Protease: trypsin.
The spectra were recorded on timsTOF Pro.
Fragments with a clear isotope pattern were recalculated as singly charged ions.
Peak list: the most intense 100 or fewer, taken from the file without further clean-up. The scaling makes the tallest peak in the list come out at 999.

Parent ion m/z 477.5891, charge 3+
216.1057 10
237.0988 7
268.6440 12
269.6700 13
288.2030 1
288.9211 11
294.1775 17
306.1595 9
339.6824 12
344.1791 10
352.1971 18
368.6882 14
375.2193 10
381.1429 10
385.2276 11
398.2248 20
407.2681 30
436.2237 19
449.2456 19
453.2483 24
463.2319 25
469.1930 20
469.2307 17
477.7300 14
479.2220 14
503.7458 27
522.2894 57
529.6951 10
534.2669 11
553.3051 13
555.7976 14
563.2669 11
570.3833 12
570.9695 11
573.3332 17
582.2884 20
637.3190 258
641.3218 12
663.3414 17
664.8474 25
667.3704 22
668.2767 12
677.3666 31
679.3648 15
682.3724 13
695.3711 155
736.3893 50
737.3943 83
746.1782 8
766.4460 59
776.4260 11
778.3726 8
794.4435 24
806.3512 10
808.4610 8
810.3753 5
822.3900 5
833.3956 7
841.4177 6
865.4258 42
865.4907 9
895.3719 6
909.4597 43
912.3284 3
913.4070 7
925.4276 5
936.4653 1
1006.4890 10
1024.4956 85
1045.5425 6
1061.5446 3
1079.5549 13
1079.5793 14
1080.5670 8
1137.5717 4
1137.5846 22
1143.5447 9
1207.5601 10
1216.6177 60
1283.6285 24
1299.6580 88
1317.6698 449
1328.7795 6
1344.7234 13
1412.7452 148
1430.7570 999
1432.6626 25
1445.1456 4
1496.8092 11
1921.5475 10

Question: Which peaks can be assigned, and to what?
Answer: 294.1775 y2 | 339.6824 b5-NH3^2+ | 344.1791 int. K[+86.0368]E | 352.1971 b3 | 407.2681 y3 | 453.2483 int. THK[+86.0368] | 503.7458 b8-H2O^2+ | 522.2894 y4 | 582.2884 int. THK[+86.0368]E | 637.3190 y5 | 677.3666 b5-H2O | 695.3711 b5 | 736.3893 y6 | 766.4460 a6 | 776.4260 b6-H2O | 794.4435 b6 | 865.4258 y7 | 909.4597 b7 | 1006.4890 b8-H2O | 1024.4956 b8 | 1061.5446 y8-H2O | 1079.5549 y8 | 1080.5670 y8 M+1 | 1137.5846 b9 | 1216.6177 y9 | 1299.6580 y10-H2O | 1317.6698 y10 | 1430.7570 p

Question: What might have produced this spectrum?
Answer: LTHK[+86.0368]EVDDLFK (90%)